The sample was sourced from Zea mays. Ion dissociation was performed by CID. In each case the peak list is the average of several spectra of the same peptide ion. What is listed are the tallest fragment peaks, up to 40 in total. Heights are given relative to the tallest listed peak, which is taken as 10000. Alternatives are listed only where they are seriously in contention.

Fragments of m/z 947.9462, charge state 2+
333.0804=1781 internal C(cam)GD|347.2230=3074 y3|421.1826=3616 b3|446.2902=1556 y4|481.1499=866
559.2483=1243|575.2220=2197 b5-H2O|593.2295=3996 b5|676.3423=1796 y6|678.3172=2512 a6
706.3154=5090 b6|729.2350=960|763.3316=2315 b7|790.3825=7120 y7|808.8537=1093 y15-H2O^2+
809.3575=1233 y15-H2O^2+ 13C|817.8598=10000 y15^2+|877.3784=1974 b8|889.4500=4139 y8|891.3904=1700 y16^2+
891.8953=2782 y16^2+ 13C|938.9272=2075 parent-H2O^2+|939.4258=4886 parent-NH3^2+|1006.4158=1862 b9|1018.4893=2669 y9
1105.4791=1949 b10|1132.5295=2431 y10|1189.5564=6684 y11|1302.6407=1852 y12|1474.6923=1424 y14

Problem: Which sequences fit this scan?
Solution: LFC(cam)GDLGNEVNDDVLSK (prob. 0.99)